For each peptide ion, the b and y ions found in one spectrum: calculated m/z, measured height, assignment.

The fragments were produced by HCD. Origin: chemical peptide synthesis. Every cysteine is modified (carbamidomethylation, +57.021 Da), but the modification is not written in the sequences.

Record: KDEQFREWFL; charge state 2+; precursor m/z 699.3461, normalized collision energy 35
```
132.102 (rel. int. 23) <y1>
244.129 (rel. int. 35) <b2>
279.170 (rel. int. 50) <y2>
402.704 (rel. int. 3) <b6^2+>
465.250 (rel. int. 2) <y3>
467.225 (rel. int. 23) <b7^2+>
501.230 (rel. int. 5) <b4>
560.265 (rel. int. 36) <b8^2+>
633.799 (rel. int. 27) <b9^2+>
648.299 (rel. int. 6) <b5>
750.393 (rel. int. 29) <y5>
804.400 (rel. int. 9) <b6>
897.462 (rel. int. 45) <y6>
933.442 (rel. int. 23) <b7>
1025.520 (rel. int. 45) <y7>
1119.522 (rel. int. 23) <b8>
1154.563 (rel. int. 73) <y8>
1266.590 (rel. int. 5) <b9>
1269.590 (rel. int. 100) <y9>
```

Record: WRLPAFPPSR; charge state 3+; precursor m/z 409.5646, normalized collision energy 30
```
175.119 (rel. int. 14) <y1>
228.632 (rel. int. 42) <y4^2+>
262.151 (rel. int. 4) <y2>
277.166 (rel. int. 2) <b4^2+>
312.684 (rel. int. 1) <b5^2+>
343.188 (rel. int. 7) <b2>
359.204 (rel. int. 62) <y3>
456.257 (rel. int. 100) <y4>
603.325 (rel. int. 6) <y5>
624.362 (rel. int. 69) <b5>
771.430 (rel. int. 26) <b6>
```

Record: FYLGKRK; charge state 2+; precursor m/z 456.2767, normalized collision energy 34
```
147.113 (rel. int. 5) <y1>
301.211 (rel. int. 11) <y5^2+>
303.214 (rel. int. 4) <y2>
311.139 (rel. int. 20) <b2>
382.742 (rel. int. 16) <y6^2+>
431.309 (rel. int. 3) <y3>
488.330 (rel. int. 60) <y4>
601.414 (rel. int. 100) <y5>
764.478 (rel. int. 26) <y6>
```

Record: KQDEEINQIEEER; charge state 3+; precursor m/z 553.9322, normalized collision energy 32
```
175.119 (rel. int. 10) <y1>
257.161 (rel. int. 3) <b2>
304.162 (rel. int. 19) <y2>
315.640 (rel. int. 1) <b5^2+>
338.169 (rel. int. 2) <y5^2+>
372.188 (rel. int. 6) <b3>
429.204 (rel. int. 5) <b7^2+>
433.204 (rel. int. 18) <y3>
493.233 (rel. int. 8) <b8^2+>
501.230 (rel. int. 7) <b4>
562.247 (rel. int. 100) <y4>
630.273 (rel. int. 47) <b5>
675.331 (rel. int. 46) <y5>
743.357 (rel. int. 29) <b6>
803.389 (rel. int. 13) <y6>
857.400 (rel. int. 10) <b7>
917.432 (rel. int. 8) <y7>
985.458 (rel. int. 13) <b8>
```

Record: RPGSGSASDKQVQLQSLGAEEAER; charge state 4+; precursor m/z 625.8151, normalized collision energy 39
```
175.119 (rel. int. 24) <y1>
254.161 (rel. int. 5) <b2>
304.162 (rel. int. 5) <y2>
307.156 (rel. int. 2) <b7^2+>
375.199 (rel. int. 22) <y3>
398.215 (rel. int. 2) <b4>
455.236 (rel. int. 4) <b5>
472.233 (rel. int. 4) <b10^2+>
504.241 (rel. int. 27) <y4>
536.263 (rel. int. 24) <b11^2+>
542.268 (rel. int. 10) <b6>
585.797 (rel. int. 25) <b12^2+>
613.305 (rel. int. 15) <b7>
633.284 (rel. int. 27) <y5>
649.826 (rel. int. 15) <b13^2+>
700.337 (rel. int. 11) <b8>
704.321 (rel. int. 18) <y6>
706.368 (rel. int. 7) <b14^2+>
761.342 (rel. int. 100) <y7>
770.397 (rel. int. 2) <b15^2+>
815.364 (rel. int. 38) <b9>
874.427 (rel. int. 14) <y8>
943.459 (rel. int. 13) <b10>
944.474 (rel. int. 7) <y17^2+>
961.458 (rel. int. 29) <y9>
1071.518 (rel. int. 5) <b11>
1089.517 (rel. int. 4) <y10>
1170.586 (rel. int. 2) <b12>
```

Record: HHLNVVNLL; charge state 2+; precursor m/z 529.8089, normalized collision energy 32
```
132.102 (rel. int. 19) <y1>
245.186 (rel. int. 23) <y2>
251.630 (rel. int. 10) <b4^2+>
275.125 (rel. int. 28) <b2>
301.164 (rel. int. 26) <b5^2+>
350.698 (rel. int. 16) <b6^2+>
388.209 (rel. int. 12) <b3>
407.720 (rel. int. 20) <b7^2+>
464.262 (rel. int. 13) <b8^2+>
502.252 (rel. int. 26) <b4>
601.320 (rel. int. 100) <b5>
700.389 (rel. int. 40) <b6>
814.432 (rel. int. 80) <b7>
927.516 (rel. int. 7) <b8>
```

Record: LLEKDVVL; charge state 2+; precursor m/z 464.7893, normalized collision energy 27
```
132.102 (rel. int. 66) <y1>
227.175 (rel. int. 28) <b2>
231.170 (rel. int. 9) <y2>
349.708 (rel. int. 5) <b6^2+>
599.340 (rel. int. 13) <b5>
698.408 (rel. int. 100) <b6>
702.403 (rel. int. 59) <y6>
797.477 (rel. int. 70) <b7>
815.487 (rel. int. 29) <y7>
```

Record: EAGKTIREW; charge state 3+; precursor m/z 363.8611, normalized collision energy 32
```
205.097 (rel. int. 11) <y1>
378.722 (rel. int. 5) <b7^2+>
386.203 (rel. int. 3) <b4>
416.737 (rel. int. 7) <y6^2+>
443.243 (rel. int. 5) <b8^2+>
445.248 (rel. int. 16) <y7^2+>
480.767 (rel. int. 7) <y8^2+>
490.241 (rel. int. 100) <y3>
603.325 (rel. int. 46) <y4>
704.373 (rel. int. 85) <y5>
832.468 (rel. int. 2) <y6>
889.489 (rel. int. 2) <y7>
```

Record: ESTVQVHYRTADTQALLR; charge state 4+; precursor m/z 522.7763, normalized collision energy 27
```
175.119 (rel. int. 10) <y1>
201.147 (rel. int. 6) <y3^2+>
217.082 (rel. int. 3) <b2>
236.666 (rel. int. 4) <y4^2+>
288.203 (rel. int. 36) <y2>
300.695 (rel. int. 1) <y5^2+>
401.287 (rel. int. 54) <y3>
472.324 (rel. int. 100) <y4>
482.260 (rel. int. 8) <y12^3+>
515.283 (rel. int. 11) <y13^3+>
557.969 (rel. int. 25) <y14^3+>
572.825 (rel. int. 2) <y10^2+>
590.992 (rel. int. 38) <y15^3+>
600.383 (rel. int. 7) <y5>
601.302 (rel. int. 3) <b10^2+>
624.674 (rel. int. 37) <y16^3+>
636.820 (rel. int. 4) <b11^2+>
644.325 (rel. int. 1) <b6>
653.685 (rel. int. 15) <y17^3+>
654.357 (rel. int. 22) <y11^2+>
701.430 (rel. int. 3) <y6>
722.886 (rel. int. 18) <y12^2+>
744.857 (rel. int. 33) <b13^2+>
772.421 (rel. int. 9) <y13^2+>
808.887 (rel. int. 2) <b14^2+>
836.450 (rel. int. 14) <y14^2+>
844.405 (rel. int. 5) <b15^2+>
```